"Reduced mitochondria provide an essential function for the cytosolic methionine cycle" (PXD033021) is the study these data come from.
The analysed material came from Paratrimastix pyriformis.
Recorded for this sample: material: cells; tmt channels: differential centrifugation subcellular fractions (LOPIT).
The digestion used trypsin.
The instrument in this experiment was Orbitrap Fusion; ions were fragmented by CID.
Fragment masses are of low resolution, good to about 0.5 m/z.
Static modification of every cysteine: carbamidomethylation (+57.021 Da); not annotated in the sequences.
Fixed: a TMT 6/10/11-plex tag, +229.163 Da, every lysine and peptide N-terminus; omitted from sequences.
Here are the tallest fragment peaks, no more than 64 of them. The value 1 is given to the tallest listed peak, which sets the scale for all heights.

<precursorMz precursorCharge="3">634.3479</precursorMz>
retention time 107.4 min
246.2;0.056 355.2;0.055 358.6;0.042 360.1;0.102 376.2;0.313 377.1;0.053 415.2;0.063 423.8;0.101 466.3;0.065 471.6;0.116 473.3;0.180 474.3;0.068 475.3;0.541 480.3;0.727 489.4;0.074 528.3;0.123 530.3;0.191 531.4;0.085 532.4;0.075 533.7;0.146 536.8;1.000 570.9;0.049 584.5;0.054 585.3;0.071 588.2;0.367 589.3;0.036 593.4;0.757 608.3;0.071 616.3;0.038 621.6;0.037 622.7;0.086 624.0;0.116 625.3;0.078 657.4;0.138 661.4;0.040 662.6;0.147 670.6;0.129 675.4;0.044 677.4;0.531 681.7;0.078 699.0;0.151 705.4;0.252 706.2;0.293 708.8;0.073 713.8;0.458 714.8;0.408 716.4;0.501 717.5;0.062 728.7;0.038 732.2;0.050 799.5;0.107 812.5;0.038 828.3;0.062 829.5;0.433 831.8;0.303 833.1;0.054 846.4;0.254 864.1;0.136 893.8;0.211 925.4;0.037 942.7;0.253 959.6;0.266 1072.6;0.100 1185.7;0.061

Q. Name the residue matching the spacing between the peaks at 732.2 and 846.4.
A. The match is asparagine (N): gap 114.2, residue mass 114.0.

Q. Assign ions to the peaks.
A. y2 246.2; y3 360.1; y4 475.3; y5 588.2; y6 716.4; y7 829.5; y8 942.7; y10(2+) 585.3; b4 661.4; b5 732.2; b6 846.4; b6(2+) 423.8; b7 959.6; b7(2+) 480.3; b8 1072.6; b8(2+) 536.8; b9 1185.7; b9(2+) 593.4; b10(2+) 657.4; b11(2+) 713.8; b14(2+) 864.1; y7-NH3 812.5; b9-H2O(2+) 584.5; b7-H2O(2+) or y8(2+) 471.6; y5 M+1 589.3; y6 M+1 717.5

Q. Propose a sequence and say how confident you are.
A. {"TTDNANILLQIDNAR": "secure, 99%"}

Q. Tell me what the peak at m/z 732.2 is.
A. The peak at m/z 732.2 comes from b5, that is, the first 5 residues (TTDNA), charge 1+.

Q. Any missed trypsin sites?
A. No missed cleavages.